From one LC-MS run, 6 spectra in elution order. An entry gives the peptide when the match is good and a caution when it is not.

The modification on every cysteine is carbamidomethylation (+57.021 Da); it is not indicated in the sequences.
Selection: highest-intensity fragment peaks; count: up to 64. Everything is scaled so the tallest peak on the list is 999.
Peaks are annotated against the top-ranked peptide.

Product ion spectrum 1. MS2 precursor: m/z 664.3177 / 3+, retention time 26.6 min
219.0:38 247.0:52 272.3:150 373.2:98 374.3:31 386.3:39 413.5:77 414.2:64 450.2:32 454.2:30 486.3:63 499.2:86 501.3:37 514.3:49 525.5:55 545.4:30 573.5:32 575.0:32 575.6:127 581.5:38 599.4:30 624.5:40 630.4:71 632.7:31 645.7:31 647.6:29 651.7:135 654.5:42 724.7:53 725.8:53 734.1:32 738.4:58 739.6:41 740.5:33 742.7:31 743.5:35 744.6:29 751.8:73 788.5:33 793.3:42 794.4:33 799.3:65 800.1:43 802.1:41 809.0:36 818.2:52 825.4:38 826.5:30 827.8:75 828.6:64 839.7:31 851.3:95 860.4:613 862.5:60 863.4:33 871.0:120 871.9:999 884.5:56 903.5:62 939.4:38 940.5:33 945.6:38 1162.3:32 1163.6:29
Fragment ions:
* 860.4 = b16++
* 272.3 = y2
* 373.2 = b3
* 851.3 = b16-H2O++
* 903.5 = y8
* 884.5 = b8-H2O
* 788.5 = y7
* 374.3 = b3 13C
Rank 1: EKN[Deamidated]GLPYVSVDGDQTDPR [80%]

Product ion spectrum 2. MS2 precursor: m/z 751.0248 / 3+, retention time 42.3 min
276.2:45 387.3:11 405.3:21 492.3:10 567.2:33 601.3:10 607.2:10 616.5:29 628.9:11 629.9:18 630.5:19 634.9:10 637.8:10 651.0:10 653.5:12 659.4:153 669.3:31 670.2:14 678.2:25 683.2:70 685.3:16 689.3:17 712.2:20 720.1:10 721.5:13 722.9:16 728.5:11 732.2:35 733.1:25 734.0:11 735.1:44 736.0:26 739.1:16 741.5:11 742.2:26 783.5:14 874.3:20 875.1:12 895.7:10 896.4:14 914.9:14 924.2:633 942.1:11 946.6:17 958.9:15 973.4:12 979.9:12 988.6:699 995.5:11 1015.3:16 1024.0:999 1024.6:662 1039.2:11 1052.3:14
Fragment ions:
* 1024.0 = b20++
* 988.6 = b19++
* 924.2 = b18++
* 659.4 = b19+++
* 683.2 = b20+++
* 276.2 = y2
* 735.1 = b14++
* 669.3 = b13-H2O++
* 616.5 = b18+++
* 678.2 = b13++
* 405.3 = y3
Rank 1: M[Oxidation]PAHITANTGMDVLAHAVEAW [65%] or MPAHITANTGM[Oxidation]DVLAHAVEAW [20%]
Localization is not certain.
Taxon: Acetobacterium wieringae

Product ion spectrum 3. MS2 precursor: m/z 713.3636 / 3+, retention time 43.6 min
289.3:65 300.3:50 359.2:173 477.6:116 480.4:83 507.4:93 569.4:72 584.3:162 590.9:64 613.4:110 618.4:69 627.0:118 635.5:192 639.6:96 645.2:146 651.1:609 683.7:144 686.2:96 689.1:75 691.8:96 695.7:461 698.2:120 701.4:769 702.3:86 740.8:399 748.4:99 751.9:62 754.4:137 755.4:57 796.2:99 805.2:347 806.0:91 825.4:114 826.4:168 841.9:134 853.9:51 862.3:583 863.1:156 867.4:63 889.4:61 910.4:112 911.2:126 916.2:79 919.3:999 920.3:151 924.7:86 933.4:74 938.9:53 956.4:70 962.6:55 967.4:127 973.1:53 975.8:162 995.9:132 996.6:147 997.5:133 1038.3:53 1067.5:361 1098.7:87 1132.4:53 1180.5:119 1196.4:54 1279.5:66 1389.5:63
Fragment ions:
* 651.1 = b12-H2O++
* 695.7 = b13++
* 635.5 = y5
* 841.9 = y15++
* 613.4 = b6
* 748.4 = y6
* 507.4 = y4
* 933.4 = y8
* 956.4 = b9
* 289.3 = y2
* 1389.5 = b13
* 751.9 = b14++
* 962.6 = y17++
* 973.1 = b18-H2O++
Rank 1: VNQIGTLTETFNAIQM[Oxidation]ANR with an M+1 precursor [90%]
Formula: C90H149N27O31S
Calculated monoisotopic mass: 2136.0634 Da
Explained intensity: 21%
Taxon: Anaerotignum neopropionicum

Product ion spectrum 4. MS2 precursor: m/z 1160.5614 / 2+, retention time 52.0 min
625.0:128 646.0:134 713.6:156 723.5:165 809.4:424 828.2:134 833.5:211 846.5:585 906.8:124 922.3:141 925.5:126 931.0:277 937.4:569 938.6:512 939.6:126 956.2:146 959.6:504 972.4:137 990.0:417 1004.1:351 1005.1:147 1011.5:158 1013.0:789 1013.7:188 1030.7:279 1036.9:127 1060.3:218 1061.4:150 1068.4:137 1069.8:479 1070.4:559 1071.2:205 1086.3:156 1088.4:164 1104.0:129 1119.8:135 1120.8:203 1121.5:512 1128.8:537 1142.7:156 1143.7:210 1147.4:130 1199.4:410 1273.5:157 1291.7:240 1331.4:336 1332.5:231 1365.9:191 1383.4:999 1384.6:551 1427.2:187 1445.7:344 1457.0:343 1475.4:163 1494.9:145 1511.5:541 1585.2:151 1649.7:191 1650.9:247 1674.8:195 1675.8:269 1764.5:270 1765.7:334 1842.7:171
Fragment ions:
* 1383.4 = y12
* 1013.0 = b18++
* 937.4 = b8 or y16++
* 1384.6 = y12 13C
* 1511.5 = y13
* 1121.5 = b10
* 1069.8 = b19++
* 809.4 = b7
* 1199.4 = y10
* 1445.7 = b13
* 1331.4 = b12
* 1765.7 = b16 13C
* 1764.5 = b16
* 1332.5 = b12 13C
* 1674.8 = y14
* 1649.7 = b15
* 1068.4 = y18++
* 646.0 = b6
* 1104.0 = y19++
Rank 1: IADM[Oxidation]AQYKPSPLNGFDLFNY [90%]
Formula: C107H154N24O32S
Calculated monoisotopic mass: 2319.0882 Da
Explained intensity: 43%
Taxon: Anaerotignum neopropionicum

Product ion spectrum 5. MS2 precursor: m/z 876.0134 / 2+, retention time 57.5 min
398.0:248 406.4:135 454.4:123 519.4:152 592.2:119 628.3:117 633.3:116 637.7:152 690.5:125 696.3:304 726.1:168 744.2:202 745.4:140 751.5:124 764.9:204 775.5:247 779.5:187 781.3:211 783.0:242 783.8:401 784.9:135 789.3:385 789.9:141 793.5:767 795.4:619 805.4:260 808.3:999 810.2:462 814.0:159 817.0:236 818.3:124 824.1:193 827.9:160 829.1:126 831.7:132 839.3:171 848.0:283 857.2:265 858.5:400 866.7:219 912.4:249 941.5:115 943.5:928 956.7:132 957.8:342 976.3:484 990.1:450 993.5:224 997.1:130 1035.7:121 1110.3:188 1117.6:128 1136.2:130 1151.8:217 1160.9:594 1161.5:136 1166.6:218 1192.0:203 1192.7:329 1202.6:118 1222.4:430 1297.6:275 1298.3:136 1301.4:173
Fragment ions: nothing assigned
Rank 1: unassigned

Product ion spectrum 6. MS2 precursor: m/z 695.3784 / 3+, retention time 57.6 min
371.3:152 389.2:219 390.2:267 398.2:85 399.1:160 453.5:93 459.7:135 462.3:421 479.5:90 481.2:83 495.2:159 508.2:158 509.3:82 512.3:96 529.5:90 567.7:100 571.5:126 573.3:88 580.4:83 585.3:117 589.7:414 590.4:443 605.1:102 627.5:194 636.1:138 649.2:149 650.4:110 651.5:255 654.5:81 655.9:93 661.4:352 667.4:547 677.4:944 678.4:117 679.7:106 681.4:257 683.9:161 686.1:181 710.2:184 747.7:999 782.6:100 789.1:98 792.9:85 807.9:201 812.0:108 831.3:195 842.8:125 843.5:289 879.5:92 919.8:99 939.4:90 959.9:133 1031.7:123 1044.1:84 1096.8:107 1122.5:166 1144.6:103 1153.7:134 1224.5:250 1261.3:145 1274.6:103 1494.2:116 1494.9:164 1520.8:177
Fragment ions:
* 747.7 = b15++
* 590.4 = y5
* 462.3 = y4
* 661.4 = y6
* 843.5 = y16++
* 807.9 = y15++
* 627.5 = b12++
* 1122.5 = b11
* 1494.9 = b15
* 399.1 = b4
* 371.3 = a4
* 812.0 = b16++
* 655.9 = b13++
* 573.3 = y5-NH3
Rank 1: LADVAPTLLDLMGLAKPAQM[Oxidation] [90%]
Formula: C92H158N22O28S2
Calculated monoisotopic mass: 2083.1057 Da
Explained intensity: 32%
Taxon: Acetobacterium wieringae

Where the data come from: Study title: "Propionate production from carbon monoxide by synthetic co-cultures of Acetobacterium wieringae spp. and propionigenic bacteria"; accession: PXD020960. The study covers Acetobacterium wieringae and Anaerotignum neopropionicum DSM 3847. Protein digestion was performed with trypsin. Spectra were acquired by CID fragmentation; the instrument was LTQ Orbitrap. MS2 resolution: low (0.5 m/z tolerance).